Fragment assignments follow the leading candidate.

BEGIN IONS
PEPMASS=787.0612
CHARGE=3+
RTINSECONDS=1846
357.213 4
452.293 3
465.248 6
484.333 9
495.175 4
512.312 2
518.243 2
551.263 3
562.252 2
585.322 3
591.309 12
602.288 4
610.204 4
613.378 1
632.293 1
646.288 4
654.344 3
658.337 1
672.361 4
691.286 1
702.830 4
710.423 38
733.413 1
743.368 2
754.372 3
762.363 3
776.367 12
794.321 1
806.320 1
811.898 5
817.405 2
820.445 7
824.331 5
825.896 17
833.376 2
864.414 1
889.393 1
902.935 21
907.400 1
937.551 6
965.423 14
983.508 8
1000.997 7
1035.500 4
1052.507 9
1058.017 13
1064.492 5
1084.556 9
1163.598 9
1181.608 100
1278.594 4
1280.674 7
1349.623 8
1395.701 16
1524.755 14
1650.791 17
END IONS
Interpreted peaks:
1181.608,y(10)
1395.701,y(12)
1524.755,y(13)
591.309,y(10)++
1163.598,y(10)-H2O
1052.507,y(18)++
1084.556,y(9)
983.508,y(8)
820.445,y(7)
1280.674,y(11)
357.213,b(3)
495.175,DSYE internal
672.361,b(6)
654.344,b(6)-H2O
452.293,b(4)-H2O
754.372,y(13)-NH3++
585.322,b(5)
817.405,b(7)-H2O
733.413,y(6)
Shortlist:
- [Carbamidomethyl]-VVTIDSYEDVPTYSEESLKK - 0.75
- something unlisted - 0.25

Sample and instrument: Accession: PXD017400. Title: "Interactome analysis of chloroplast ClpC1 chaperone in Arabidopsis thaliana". Taxon: Arabidopsis thaliana. Sample conditions: material: rosette leaf, StrepTactin affinity eluate. The proteins underwent trypsin digestion. The mass spectrometer was Q Exactive.